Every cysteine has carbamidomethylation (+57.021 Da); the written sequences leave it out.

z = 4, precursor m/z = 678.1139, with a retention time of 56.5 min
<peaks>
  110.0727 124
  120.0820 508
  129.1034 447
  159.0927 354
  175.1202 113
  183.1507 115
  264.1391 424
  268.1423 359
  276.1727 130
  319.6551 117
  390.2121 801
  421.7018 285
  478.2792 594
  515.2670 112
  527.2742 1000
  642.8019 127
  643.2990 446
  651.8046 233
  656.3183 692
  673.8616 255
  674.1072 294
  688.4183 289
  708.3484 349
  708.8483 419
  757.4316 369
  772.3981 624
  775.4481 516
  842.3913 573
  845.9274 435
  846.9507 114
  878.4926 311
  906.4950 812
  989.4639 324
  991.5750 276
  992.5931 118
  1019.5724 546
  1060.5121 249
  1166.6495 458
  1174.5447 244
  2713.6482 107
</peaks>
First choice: [Gln->pyro-Glu]-QRPIPLSMIFKLQNAFWEHGASR [very strong, 99%]
Chemical formula: C125H189N35O31S
Error: +9.4 ppm
Matched intensity: 92%
Source protein: RelA-associated inhibitor (PPP1R13L, Q8WUF5)
Residues: 367-389
Protein's organism: Homo sapiens
Neutral mass: 2708.426 Da
Residues whose order the peaks leave open: Q1-R2, P3-I4, P5-L6, G20-S22
Peak labels: 527.2742 [y5], 906.4950 [b8], 390.2121 [y4], 656.3183 [y6], 772.3981 [y13²⁺], 478.2792 [b4], 842.3913 [y7], 1019.5724 [b9], 775.4481 [b7], 120.0820 [F immonium], 1166.6495 [b10], 643.2990 [y11-NH3²⁺], 845.9274 [y14²⁺], 264.1391 [y5²⁺], 708.8483 [y12²⁺ isotope], 757.4316 [b7-H2O], 268.1423 [b2], 159.0927 [W immonium], 708.3484 [y12²⁺], 989.4639 [y8], 878.4926 [a8], 674.1072 [precursor-NH3⁴⁺ isotope], 688.4183 [b6], 421.7018 [y7²⁺], 673.8616 [precursor-NH3⁴⁺], 1060.5121 [y9], 1174.5447 [y10], 651.8046 [y11²⁺], 276.1727 [FK internal], 642.8019 [y11-H2O²⁺], 110.0727 [H immonium], 319.6551 [y6-H2O²⁺], 175.1202 [y1], 515.2670 [y13³⁺]

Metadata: Species: Homo sapiens. Proteolytic enzyme: trypsin. These are HCD spectra.